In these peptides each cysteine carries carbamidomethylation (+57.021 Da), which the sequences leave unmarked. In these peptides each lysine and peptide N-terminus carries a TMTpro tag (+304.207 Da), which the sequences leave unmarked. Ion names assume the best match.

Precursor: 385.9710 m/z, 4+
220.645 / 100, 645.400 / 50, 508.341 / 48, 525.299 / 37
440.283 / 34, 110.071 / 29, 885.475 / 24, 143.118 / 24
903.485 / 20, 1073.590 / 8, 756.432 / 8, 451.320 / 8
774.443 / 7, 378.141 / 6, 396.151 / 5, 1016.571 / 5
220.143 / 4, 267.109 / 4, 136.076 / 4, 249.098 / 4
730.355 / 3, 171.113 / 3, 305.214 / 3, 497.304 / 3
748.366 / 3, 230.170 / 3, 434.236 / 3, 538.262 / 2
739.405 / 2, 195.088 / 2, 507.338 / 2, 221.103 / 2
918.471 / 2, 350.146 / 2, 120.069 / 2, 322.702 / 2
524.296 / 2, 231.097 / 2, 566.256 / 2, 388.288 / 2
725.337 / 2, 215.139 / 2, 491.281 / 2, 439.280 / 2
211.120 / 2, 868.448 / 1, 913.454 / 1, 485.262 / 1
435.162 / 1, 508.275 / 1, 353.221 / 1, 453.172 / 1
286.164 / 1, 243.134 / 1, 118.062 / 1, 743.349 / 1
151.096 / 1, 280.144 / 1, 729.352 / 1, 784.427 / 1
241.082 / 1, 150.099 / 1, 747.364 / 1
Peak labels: 645.40 is y3 | 508.34 is y2 | 525.30 is b2 | 440.28 is a1 | 110.07 is Imm-H | 885.48 is y5-18 | 143.12 is GI-28 internal | 903.49 is y5 | 1073.59 is y7 | 756.43 is y4-18 | 451.32 is y1 | 774.44 is y4 | 378.14 is EEH-18 internal | 396.15 is EEH internal | 1016.57 is y6 | 267.11 is EH internal | 136.08 is Imm-Y | 249.10 is EH-18 internal | 171.11 is GI internal | 305.21 is whole tag | 497.30 is a2 | 195.09 is HG internal | 215.14 is IE-28 internal | 453.17 is EEHG internal | 243.13 is IE internal
Leading candidate: YGIEEHGK
Match confidence: very high
Matched intensity: 67%
Protein's organism: Rattus norvegicus
Neutral mass: 1539.855 Da
Order not shown by the fragments: none

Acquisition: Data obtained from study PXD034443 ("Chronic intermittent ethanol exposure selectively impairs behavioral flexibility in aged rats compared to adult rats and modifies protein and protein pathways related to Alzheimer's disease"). The sample was sourced from Rattus norvegicus. Sample details: material: hippocampus; time: young adult (8 weeks old at start); tmt mix: ethanol gavage and water gavage rats; fraction: 1. The peptides result from digestion with trypsin. Spectra were acquired on Q Exactive HF.